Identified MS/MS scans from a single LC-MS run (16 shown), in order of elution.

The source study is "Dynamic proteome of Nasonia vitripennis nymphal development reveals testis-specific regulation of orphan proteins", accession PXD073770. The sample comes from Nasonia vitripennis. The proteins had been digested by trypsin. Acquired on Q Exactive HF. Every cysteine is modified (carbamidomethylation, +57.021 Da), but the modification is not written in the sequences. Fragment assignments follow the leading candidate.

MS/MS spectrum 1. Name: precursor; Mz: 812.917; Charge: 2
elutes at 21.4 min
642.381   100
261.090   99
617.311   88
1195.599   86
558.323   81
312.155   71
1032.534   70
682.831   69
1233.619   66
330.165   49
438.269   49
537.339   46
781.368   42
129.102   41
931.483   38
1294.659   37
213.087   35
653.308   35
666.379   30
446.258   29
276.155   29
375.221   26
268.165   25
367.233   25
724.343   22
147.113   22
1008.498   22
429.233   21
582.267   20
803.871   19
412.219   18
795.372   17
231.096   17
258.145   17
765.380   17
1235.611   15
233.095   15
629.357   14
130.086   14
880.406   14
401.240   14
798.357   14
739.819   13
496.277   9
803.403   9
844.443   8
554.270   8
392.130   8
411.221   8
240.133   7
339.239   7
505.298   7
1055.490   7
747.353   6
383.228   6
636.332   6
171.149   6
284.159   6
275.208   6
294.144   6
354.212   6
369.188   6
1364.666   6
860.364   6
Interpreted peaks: 147.113 = y1; 275.208 = y2; 558.323 = y5; 629.357 = y6; 844.443 = y8; 931.483 = y9; 1032.534 = y10; 1195.599 = y11; 1294.659 = y12; 231.096 = b2; 330.165 = b3; 429.233 = b4; 129.102 = y1-H2O; 130.086 = y1-NH3; 213.087 = b2-H2O; 312.155 = b3-H2O; 411.221 = b4-H2O; 401.240 = a4; 803.403 = p-H2O++; 412.219 = internal PGEK
Ranked matches:
  ETVVYTSNTAPGEKK selected as M+1 [high, 99%]

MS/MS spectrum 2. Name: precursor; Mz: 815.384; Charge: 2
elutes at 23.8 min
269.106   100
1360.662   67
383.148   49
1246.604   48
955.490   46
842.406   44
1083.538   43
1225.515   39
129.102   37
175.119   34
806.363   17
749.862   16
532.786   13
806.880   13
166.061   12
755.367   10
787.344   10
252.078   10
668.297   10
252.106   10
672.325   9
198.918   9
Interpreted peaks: 175.119 = y1; 755.367 = y6; 842.406 = y7; 955.490 = y8; 1083.538 = y9; 1246.604 = y10; 1360.662 = y11; 269.106 = b2; 383.148 = b3; 787.344 = b6; 672.325 = y11-NH3++; 806.363 = p-NH3++; 252.106 = internal HN
Ranked matches:
  MHNYQLSESNHLR selected as M+1 [high, 99%]

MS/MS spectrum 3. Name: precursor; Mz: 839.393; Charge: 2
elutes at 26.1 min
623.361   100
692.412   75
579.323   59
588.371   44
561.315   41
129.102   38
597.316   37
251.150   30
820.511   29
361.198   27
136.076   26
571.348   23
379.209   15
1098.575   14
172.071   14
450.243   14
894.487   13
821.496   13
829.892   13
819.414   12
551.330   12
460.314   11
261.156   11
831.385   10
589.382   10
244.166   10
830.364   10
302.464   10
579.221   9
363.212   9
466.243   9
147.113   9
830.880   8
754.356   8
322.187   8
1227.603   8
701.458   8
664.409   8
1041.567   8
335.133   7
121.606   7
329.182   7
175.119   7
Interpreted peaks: 147.113 = y1; 261.156 = y2; 623.361 = y5; 894.487 = y8; 1041.567 = y9; 1098.575 = y10; 1227.603 = y11; 172.071 = b2; 335.133 = b3; 129.102 = y1-H2O; 829.892 = p-H2O++; 830.364 = p-NH3++; 363.212 = internal PHK; 136.076 = Imm-Y
Ranked matches:
  GNYDEGFGVDPHKNK selected as M+1 [high, 99%]

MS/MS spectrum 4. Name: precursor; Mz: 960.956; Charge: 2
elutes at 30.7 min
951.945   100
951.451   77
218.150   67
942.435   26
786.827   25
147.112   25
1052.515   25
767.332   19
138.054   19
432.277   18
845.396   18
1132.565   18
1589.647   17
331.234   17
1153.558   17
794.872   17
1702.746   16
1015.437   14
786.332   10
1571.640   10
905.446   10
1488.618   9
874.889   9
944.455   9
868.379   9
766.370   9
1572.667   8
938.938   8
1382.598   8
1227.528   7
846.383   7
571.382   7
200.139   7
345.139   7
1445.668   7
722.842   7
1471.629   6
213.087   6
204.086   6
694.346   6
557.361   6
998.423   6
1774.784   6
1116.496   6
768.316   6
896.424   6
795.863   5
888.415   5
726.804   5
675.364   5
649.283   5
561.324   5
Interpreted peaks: 147.112 = y1; 218.150 = y2; 331.234 = y3; 432.277 = y4; 561.324 = y5; 675.364 = y6; 905.446 = y8; 1052.515 = y9; 1153.558 = y10; 694.346 = y12++; 766.370 = y14++; 794.872 = y15++; 845.396 = y16++; 767.332 = b8; 868.379 = b9; 1015.437 = b10; 1116.496 = b11; 1488.618 = b14; 1589.647 = b15; 1702.746 = b16; 200.139 = y2-H2O; 888.415 = y8-NH3; 213.087 = b2-H2O; 1227.528 = b12-H2O; 1571.640 = b15-H2O; 1572.667 = b15-NH3; 786.332 = b15-H2O++; 786.827 = b15-NH3++; 951.451 = p-H2O++; 951.945 = p-NH3++; 345.139 = internal TEN
Ranked matches:
  ETTGSGPHTFTENETIAK selected as M+1 [high, 99%]
Organism: Nasonia vitripennis

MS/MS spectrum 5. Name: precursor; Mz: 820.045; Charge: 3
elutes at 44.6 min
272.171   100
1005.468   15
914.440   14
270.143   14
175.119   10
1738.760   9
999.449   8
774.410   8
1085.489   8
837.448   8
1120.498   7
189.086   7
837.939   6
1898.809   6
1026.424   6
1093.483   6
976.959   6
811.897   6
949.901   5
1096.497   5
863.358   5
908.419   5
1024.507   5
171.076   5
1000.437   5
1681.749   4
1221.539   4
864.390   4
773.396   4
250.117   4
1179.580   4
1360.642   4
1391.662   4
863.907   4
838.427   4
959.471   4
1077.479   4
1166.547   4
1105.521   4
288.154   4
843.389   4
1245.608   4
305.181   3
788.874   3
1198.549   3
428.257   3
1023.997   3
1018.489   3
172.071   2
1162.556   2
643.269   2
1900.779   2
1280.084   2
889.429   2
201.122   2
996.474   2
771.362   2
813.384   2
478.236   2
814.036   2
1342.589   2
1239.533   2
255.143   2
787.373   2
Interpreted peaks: 175.119 = y1; 272.171 = y2; 914.440 = y8; 1179.580 = y10; 1391.662 = y12; 863.907 = y15++; 976.959 = y17++; 1005.468 = y18++; 1085.489 = y19++; 189.086 = b2; 288.154 = b3; 1093.483 = b20++; 255.143 = y2-NH3; 1024.507 = y9-H2O; 1162.556 = y10-NH3; 811.897 = y14-NH3++; 996.474 = y18-H2O++; 171.076 = b2-H2O; 270.143 = b3-H2O; 814.036 = p-NH3+++; 201.122 = internal TV; 478.236 = internal PDHK; 643.269 = internal PIMGED
Ranked matches:
  STVCGPESFTPDHKPIMGEDPR selected as M+1 [fairly high, 90%]
Organism: Nasonia vitripennis

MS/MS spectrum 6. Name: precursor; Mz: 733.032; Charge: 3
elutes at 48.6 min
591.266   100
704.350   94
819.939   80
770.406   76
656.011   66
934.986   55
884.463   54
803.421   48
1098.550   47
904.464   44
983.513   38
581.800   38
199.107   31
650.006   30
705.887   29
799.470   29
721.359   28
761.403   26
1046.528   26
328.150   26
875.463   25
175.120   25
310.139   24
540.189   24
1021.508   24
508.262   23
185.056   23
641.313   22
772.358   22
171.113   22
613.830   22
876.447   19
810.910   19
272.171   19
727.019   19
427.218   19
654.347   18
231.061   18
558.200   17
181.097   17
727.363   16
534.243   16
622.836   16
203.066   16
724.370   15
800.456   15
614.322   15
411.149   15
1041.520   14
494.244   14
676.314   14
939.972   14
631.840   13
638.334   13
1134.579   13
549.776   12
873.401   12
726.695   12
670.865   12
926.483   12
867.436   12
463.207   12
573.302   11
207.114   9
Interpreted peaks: 175.120 = y1; 463.207 = y4; 534.243 = y5; 591.266 = y6; 704.350 = y7; 803.421 = y8; 904.464 = y9; 1041.520 = y10; 613.830 = y12++; 705.887 = y14++; 770.406 = y15++; 819.939 = y16++; 884.463 = y17++; 934.986 = y18++; 983.513 = y19++; 656.011 = y19+++; 231.061 = b2; 558.200 = b5; 549.776 = b10++; 867.436 = b17++; 761.403 = y15-H2O++; 875.463 = y17-H2O++; 926.483 = y18-NH3++; 411.149 = b4-H2O; 540.189 = b5-H2O; 203.066 = a2; 726.695 = p-H2O+++; 727.019 = p-NH3+++; 171.113 = internal IG; 181.097 = internal PT-H2O; 199.107 = internal PT; 310.139 = internal PTE-H2O; 328.150 = internal PTE; 427.218 = internal PTEV
Ranked matches:
  DDPTEVEALKGHTVIGAACGR selected as M+1 [high, 99%]
Organism: Nasonia vitripennis

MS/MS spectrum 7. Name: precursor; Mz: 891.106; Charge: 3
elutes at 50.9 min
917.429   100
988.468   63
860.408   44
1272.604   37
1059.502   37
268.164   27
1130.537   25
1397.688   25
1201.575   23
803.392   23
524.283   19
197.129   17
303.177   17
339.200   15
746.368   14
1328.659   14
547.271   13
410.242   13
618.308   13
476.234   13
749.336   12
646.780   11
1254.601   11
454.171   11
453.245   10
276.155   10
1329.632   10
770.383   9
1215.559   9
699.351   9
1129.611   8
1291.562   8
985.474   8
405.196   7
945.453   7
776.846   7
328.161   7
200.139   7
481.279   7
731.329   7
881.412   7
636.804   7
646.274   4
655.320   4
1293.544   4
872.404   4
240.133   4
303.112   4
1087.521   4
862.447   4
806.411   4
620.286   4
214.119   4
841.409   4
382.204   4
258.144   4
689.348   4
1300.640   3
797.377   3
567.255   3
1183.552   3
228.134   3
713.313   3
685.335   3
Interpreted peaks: 276.155 = y2; 405.196 = y3; 476.234 = y4; 547.271 = y5; 618.308 = y6; 689.348 = y7; 746.368 = y8; 803.392 = y9; 860.408 = y10; 917.429 = y11; 988.468 = y12; 1300.640 = y16; 1397.688 = y17; 699.351 = y17++; 258.144 = b2; 749.336 = b6; 945.453 = b8; 1059.502 = b10; 1130.537 = b11; 1201.575 = b12; 1272.604 = b13; 636.804 = b13++; 685.335 = b14++; 770.383 = b16++; 841.409 = b18++; 240.133 = b2-H2O; 731.329 = b6-H2O; 1183.552 = b12-H2O; 1254.601 = b13-H2O; 797.377 = b17-NH3++; 197.129 = internal PV; 214.119 = internal VGG; 268.164 = internal APV; 339.200 = internal AAPV; 382.204 = internal PVGGA; 410.242 = internal PVAAA; 453.245 = internal PVGGAA; 481.279 = internal PVAAAA
Ranked matches:
  EKLCSMPVGGAAAPVAAAAGGGGAAAAEEK selected as M+2 [high, 99%]
Organism: Nasonia vitripennis

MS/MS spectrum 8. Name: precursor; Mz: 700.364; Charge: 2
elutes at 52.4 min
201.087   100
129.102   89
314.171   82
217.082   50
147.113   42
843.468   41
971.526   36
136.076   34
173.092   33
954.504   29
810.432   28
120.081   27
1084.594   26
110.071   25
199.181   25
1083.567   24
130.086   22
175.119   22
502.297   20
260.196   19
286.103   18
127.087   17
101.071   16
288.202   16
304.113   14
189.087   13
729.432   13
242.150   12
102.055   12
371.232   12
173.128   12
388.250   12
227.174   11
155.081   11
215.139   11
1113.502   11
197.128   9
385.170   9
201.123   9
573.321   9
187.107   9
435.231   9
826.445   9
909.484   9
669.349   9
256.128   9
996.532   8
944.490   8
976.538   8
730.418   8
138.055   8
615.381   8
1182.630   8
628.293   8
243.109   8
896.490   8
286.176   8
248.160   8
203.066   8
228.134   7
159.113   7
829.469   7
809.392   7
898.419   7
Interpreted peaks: 147.113 = y1; 260.196 = y2; 388.250 = y3; 810.432 = y7; 996.532 = y9; 1083.567 = y10; 1182.630 = y11; 217.082 = b2; 129.102 = y1-H2O; 130.086 = y1-NH3; 371.232 = y3-NH3; 385.170 = b4-H2O; 189.087 = a2; 101.071 = Imm-Q; 102.055 = Imm-E; 120.081 = Imm-F
Ranked matches:
  SEVSSVSFTSQLK selected as M+1 [high, 99%]

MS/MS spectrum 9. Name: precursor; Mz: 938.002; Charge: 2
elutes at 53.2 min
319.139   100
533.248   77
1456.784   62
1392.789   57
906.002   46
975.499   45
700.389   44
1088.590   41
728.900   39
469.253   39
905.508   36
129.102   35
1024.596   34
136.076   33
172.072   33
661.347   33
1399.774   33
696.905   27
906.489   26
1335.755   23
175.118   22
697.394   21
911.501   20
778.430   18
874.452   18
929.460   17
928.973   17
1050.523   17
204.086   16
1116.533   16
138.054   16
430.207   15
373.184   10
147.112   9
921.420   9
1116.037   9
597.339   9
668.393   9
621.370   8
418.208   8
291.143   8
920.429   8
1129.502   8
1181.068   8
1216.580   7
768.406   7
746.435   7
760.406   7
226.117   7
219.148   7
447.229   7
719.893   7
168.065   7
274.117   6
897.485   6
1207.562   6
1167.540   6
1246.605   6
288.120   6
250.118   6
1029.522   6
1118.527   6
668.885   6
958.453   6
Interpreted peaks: 175.118 = y1; 533.248 = y4; 661.347 = y5; 760.406 = y6; 874.452 = y7; 975.499 = y8; 1088.590 = y9; 1399.774 = y12; 700.389 = y12++; 1456.784 = y13; 728.900 = y13++; 778.430 = y14++; 172.072 = b2; 319.139 = b3; 418.208 = b4; 719.893 = b14++; 469.253 = y4-CH4SO; 911.501 = y8-CH4SO; 668.393 = y12-CH4SO++; 1392.789 = y13-CH4SO; 746.435 = y14-CH4SO++; 768.406 = b8-H2O; 291.143 = a3; 928.973 = p-NH3++
Ranked matches:
  GNFVGPTIITNVKPNM[Oxidation]R selected as M+1 [high, 98%]

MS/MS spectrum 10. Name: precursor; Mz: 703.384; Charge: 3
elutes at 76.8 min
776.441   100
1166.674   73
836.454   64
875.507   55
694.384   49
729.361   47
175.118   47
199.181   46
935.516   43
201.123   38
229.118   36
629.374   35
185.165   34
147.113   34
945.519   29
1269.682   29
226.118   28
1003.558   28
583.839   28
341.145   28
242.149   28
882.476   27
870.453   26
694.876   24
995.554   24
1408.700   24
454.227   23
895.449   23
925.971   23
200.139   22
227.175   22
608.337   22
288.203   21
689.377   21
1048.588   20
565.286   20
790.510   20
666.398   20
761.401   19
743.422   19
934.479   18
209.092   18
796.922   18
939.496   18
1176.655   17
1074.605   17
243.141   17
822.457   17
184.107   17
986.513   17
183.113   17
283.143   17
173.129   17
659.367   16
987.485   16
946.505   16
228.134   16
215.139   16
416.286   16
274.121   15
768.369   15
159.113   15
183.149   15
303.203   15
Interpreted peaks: 175.118 = y1; 288.203 = y2; 629.374 = y5; 776.441 = y6; 875.507 = y7; 1003.558 = y8; 1074.605 = y9; 229.118 = b2; 201.123 = a2
Ranked matches:
  IDFEGKKDVAQVFNNILR selected as M+2 [fairly high, 90%]
Organism: Nasonia vitripennis

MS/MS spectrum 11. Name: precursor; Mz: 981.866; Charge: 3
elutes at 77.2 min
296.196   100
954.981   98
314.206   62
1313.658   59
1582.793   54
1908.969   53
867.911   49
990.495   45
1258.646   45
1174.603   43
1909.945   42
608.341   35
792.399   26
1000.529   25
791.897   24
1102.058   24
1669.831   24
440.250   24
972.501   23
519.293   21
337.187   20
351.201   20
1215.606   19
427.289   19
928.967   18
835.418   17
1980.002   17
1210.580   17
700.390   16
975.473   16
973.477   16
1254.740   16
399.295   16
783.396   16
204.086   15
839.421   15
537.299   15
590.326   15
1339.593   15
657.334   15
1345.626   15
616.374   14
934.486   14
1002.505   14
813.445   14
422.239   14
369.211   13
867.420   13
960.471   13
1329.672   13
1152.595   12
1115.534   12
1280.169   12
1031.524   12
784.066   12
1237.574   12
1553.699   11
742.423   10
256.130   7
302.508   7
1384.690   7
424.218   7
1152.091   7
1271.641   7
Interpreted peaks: 1000.529 = y10; 1313.658 = y13; 657.334 = y13++; 1384.690 = y14; 1582.793 = y16; 791.897 = y16++; 1669.831 = y17; 835.418 = y17++; 1908.969 = y20; 954.981 = y20++; 1980.002 = y21; 990.495 = y21++; 1174.603 = y25++; 1258.646 = y27++; 314.206 = b3; 427.289 = b4; 783.396 = y16-NH3++; 296.196 = b3-H2O; 399.295 = a4; 256.130 = internal PAS; 337.187 = internal PAPA; 369.211 = internal PASI; 424.218 = internal PAPAS; 440.250 = internal PASIA; 537.299 = internal PAPASI; 792.399 = y16++ M+1
Ranked matches:
  ISLLPAPASIAPAASPTAPTDYHAAAAAVAR selected as M+1 [fairly high, 90%]

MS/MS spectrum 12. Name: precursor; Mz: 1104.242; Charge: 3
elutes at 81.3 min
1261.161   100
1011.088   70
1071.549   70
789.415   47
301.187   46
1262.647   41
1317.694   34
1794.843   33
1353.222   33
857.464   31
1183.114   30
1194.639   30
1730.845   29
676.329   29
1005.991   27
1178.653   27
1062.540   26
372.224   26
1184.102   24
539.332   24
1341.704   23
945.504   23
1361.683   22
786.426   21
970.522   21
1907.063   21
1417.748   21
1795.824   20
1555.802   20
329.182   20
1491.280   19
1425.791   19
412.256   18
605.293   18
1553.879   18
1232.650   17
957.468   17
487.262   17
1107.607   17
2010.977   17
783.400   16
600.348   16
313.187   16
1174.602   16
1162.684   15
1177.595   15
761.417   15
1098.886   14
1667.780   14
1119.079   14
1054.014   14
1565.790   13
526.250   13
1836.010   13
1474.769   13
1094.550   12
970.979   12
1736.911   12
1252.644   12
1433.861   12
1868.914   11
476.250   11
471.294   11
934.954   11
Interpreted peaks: 487.262 = y4; 600.348 = y5; 786.426 = y6; 857.464 = y7; 1107.607 = y9; 1194.639 = y10; 1341.704 = y11; 1565.790 = y13; 783.400 = y13++; 1868.914 = y16; 934.954 = y16++; 2010.977 = y18; 1005.991 = y18++; 1062.540 = y19++; 1119.079 = y20++; 1183.114 = y21++; 1232.650 = y22++; 1261.161 = y23++; 1317.694 = y24++; 1353.222 = y25++; 1417.748 = y26++; 1491.280 = y27++; 1555.802 = y28++; 329.182 = b3; 476.250 = b4; 605.293 = b5; 676.329 = b6; 789.415 = b7; 945.504 = b9; 1262.647 = b24++; 1054.014 = y19-NH3++; 1174.602 = y21-NH3++; 1252.644 = y23-NH3++; 301.187 = a3; 761.417 = a7
Ranked matches:
  AKEFEAIGVQLIAASTDSHFSHLAWINTPR selected as M+1 [high, 99%]
Organism: Nasonia vitripennis

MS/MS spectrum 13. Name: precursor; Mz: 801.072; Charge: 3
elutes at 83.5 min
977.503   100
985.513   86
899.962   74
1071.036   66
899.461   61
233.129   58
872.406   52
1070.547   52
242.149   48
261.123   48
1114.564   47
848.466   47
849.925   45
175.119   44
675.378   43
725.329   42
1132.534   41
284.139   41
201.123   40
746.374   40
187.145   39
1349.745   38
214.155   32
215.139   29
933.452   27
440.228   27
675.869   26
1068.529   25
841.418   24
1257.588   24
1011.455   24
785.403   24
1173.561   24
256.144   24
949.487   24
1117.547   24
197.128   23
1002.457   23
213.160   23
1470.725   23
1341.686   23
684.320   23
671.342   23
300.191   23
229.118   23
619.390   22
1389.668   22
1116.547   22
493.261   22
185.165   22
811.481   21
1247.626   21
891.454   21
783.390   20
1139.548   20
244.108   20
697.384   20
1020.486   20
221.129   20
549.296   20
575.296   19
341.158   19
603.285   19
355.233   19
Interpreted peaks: 175.119 = y1; 619.390 = y5; 848.466 = y7; 985.513 = y8; 493.261 = y8++; 1114.564 = y9; 1341.686 = y11; 671.342 = y11++; 1470.725 = y12; 785.403 = y13++; 849.925 = y14++; 899.461 = y15++; 977.503 = y17++; 1070.547 = y18++; 261.123 = b2; 603.285 = b5; 1173.561 = b10; 841.418 = y14-NH3++; 233.129 = a2; 575.296 = a5; 341.158 = internal PWG; 440.228 = internal PWGV; 899.962 = y15++ M+1
Ranked matches:
  YPWGVVEVENLEHNDFIALR selected as M+1 [high, 99%]

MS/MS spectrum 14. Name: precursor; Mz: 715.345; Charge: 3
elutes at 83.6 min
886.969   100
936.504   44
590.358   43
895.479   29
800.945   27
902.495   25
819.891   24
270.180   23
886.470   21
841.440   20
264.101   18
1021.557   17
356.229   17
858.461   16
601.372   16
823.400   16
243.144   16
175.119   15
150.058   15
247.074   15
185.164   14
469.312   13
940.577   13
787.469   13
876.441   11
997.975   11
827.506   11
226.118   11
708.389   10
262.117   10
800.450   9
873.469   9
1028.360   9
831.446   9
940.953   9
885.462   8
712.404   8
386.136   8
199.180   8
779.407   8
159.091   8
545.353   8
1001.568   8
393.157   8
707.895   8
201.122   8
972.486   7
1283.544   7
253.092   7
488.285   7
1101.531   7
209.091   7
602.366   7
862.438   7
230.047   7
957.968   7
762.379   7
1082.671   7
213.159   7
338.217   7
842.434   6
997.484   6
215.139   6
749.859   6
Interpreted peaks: 150.058 = y1; 264.101 = y2; 243.144 = b2; 356.229 = b3; 469.312 = b4; 712.404 = b6; 841.440 = b7; 972.486 = b8; 1101.531 = b9; 762.379 = b13++; 819.891 = b14++; 876.441 = b15++; 997.484 = b17++; 247.074 = y2-NH3; 226.118 = b2-NH3; 338.217 = b3-H2O
Ranked matches:
  NKLLQDEMEATLHDLQNM selected as M+1 [fairly high, 95%]

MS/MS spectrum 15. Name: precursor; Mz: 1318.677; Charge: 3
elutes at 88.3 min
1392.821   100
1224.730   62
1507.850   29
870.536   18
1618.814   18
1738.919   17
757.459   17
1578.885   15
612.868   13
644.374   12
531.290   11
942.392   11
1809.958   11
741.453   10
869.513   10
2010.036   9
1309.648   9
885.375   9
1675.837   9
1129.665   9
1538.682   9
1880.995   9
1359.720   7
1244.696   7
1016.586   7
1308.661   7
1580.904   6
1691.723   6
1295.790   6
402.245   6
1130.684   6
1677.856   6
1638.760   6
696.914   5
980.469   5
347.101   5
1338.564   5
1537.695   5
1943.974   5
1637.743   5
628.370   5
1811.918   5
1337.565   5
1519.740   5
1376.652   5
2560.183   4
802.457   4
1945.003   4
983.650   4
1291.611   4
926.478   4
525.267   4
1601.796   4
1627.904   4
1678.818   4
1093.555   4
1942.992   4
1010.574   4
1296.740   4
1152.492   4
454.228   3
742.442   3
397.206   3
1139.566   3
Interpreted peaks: 402.245 = y3; 531.290 = y4; 644.374 = y5; 757.459 = y6; 870.536 = y7; 1224.730 = y11; 612.868 = y11++; 1392.821 = y13; 696.914 = y13++; 1507.850 = y14; 1578.885 = y15; 1738.919 = y16; 1809.958 = y17; 1880.995 = y18; 2010.036 = y19; 628.370 = b6; 741.453 = b7; 869.513 = b8; 1016.586 = b9; 1129.665 = b10; 1244.696 = b11; 1359.720 = b12; 1519.740 = b13; 1618.814 = b14; 1675.837 = b15; 1942.992 = b18; 2560.183 = b24; 1601.796 = b14-NH3; 347.101 = internal CAD; 397.206 = internal PAVE
Ranked matches:
  TLLGKDIQFLDDCVGPAVEAACADPAPGSIILLENLR selected as M+2 [high, 99%]
Organism: Nasonia vitripennis

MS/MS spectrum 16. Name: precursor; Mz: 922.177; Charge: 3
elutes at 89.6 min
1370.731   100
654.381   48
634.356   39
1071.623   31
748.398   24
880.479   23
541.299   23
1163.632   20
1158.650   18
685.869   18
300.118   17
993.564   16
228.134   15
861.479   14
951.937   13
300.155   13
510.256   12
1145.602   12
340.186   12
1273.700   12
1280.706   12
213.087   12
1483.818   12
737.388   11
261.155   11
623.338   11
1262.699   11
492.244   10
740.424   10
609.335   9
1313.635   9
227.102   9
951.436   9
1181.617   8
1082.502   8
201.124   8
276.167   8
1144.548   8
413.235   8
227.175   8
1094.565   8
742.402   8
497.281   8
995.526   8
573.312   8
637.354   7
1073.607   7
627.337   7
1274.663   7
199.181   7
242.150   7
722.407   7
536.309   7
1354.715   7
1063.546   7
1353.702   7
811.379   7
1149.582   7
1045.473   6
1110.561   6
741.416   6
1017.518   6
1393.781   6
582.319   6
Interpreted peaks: 261.155 = y2; 634.356 = y5; 748.398 = y6; 861.479 = y7; 1071.623 = y9; 536.309 = y9++; 1158.650 = y10; 1273.700 = y11; 637.354 = y11++; 1370.731 = y12; 685.869 = y12++; 1483.818 = y13; 742.402 = y13++; 300.155 = b3; 413.235 = b4; 541.299 = b5; 654.381 = b6; 880.479 = b8; 993.564 = b9; 1280.706 = b12; 1393.781 = b13; 1353.702 = y12-NH3; 1163.632 = b11-H2O; 1262.699 = b12-H2O; 199.181 = internal LL-CO; 201.124 = internal IS; 213.087 = internal PD; 227.102 = internal PE; 227.175 = internal LL; 228.134 = internal LN; 242.150 = internal LQ; 300.118 = internal PDS; 340.186 = internal IPE; 510.256 = internal PDSPL; 623.338 = internal PDSPLL; 627.337 = internal PEISTV; 1354.715 = y12-NH3 M+1
Ranked matches:
  LGELQIPEISTVLPDSPLLNPYLNK selected as M+1 [high, 99%]
Organism: Nasonia vitripennis